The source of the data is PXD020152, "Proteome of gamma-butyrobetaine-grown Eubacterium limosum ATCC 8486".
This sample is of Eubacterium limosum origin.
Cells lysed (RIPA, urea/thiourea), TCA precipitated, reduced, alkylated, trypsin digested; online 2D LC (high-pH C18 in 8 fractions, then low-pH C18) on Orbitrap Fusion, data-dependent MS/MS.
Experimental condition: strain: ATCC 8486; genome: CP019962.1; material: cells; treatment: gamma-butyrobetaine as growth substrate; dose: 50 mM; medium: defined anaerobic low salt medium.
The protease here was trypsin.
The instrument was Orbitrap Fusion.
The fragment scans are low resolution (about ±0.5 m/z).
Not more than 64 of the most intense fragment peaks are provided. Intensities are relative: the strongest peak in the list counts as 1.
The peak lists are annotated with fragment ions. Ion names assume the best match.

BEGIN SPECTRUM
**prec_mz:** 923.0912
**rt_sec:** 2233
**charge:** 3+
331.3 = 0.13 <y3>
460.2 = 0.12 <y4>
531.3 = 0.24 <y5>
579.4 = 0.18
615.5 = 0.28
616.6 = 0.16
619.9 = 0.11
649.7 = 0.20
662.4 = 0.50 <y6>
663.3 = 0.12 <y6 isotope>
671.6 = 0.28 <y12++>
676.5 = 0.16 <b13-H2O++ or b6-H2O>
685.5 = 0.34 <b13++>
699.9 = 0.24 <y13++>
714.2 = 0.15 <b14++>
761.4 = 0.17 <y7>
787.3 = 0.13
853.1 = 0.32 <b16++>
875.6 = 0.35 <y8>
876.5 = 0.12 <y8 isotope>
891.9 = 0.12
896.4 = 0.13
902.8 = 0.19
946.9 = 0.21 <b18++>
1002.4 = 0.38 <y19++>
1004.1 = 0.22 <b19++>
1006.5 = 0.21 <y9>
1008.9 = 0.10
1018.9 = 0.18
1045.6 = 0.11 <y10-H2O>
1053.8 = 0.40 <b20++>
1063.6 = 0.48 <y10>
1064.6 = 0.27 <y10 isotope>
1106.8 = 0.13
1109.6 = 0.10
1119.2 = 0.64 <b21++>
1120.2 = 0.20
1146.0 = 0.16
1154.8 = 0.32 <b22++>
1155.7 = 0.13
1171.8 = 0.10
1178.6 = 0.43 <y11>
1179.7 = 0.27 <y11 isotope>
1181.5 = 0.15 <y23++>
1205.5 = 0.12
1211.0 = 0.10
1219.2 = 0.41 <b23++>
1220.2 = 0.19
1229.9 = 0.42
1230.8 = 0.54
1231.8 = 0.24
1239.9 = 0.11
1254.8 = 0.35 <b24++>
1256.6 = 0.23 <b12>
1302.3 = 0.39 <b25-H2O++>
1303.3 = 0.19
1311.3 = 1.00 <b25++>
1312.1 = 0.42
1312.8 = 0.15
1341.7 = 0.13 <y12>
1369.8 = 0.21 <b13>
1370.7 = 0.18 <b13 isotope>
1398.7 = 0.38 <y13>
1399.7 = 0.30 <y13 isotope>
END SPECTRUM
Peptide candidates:
1) DKYSEAAN(+0.98)SFAALGYDGMNVMAEAIK, 80%
Precursor neutral mass: 2766.252 Da